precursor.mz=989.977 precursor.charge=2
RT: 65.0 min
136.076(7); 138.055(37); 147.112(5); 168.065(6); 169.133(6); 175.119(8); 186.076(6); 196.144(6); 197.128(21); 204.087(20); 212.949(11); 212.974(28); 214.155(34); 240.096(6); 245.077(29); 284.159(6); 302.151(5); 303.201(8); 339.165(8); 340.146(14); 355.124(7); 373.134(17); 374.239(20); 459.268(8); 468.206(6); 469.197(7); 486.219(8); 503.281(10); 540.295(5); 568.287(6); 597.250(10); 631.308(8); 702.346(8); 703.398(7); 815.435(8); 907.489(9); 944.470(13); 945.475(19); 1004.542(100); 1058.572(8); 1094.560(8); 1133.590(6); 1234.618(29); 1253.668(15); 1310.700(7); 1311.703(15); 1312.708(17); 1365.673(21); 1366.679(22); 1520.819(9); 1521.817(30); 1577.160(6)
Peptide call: QIDEQMTEPGFTVEAGVK [0.99]
Modifications: none; Calculated monoisotopic mass: 1977.9354 Da; Backbone bonds with an ion: 11 of 17; Protein match: Glycogen debranching enzyme C-terminal domain-containing protein (DPMN_157317, A0A9D4EF75); Protein positions: 59-76; Measured neutral mass: 1977.939 Da
Fragment matches: 147.112 = y1, 303.201 = y3, 374.239 = y4, 503.281 = y5, 703.398 = y7, 907.489 = y9, 1004.542 = y10, 1133.590 = y11, 1234.618 = y12, 1365.673 = y13, 486.219 = b4, 339.165 = b3-H2O, 340.146 = b3-NH3, 468.206 = b4-H2O, 469.197 = b4-NH3, 597.250 = b5-NH3, 214.155 = a2, 245.077 = int. DE, 302.151 = int. PGF, 355.124 = int. DEQ-H2O, 373.134 = int. DEQ, 631.308 = int. PGFTVE, 1366.679 = y13 M+1

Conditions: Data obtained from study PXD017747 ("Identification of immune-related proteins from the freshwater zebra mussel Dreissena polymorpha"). Sample: Dreissena polymorpha. Protease: trypsin. Data were collected on Q Exactive HF.